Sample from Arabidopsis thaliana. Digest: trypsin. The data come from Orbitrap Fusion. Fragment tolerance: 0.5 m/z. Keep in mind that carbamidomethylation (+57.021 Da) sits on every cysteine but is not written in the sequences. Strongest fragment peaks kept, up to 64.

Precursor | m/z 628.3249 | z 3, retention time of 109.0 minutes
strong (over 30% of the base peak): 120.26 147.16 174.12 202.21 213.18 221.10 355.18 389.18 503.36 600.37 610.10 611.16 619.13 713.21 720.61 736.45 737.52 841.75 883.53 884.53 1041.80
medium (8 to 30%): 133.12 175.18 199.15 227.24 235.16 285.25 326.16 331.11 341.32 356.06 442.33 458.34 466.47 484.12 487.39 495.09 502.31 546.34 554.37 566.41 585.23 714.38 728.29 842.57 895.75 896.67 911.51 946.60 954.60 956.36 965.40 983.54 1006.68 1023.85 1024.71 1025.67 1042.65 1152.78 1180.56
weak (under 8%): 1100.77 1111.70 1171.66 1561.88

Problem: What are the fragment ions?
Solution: 147.16 is y1+ +K | 389.18 is y3+ +LE | 502.31 is y4+ +I | 736.45 is y6+ +SF | 883.53 is y7+ +F | 442.33 is y7++ | 954.60 is y8+ +A | 1041.80 is y9+ +S | 841.75 is y15++ | 202.21 is b2+ +NS | 600.37 is b6+ | 713.21 is b7+ +L | 911.51 is b9-H2O+ | 983.54 is b10-NH3+ | 174.12 is a2+ | 120.26 is immonium F | 714.38 is b7+ isotope | 737.52 is y6+ isotope | 884.53 is y7+ isotope | 1042.65 is y9+ isotope

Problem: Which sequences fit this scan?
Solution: NSPPFGLESAFSFILEK (0.99)

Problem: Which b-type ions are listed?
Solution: b2, b6 and b7.

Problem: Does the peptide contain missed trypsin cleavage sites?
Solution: The peptide contains none.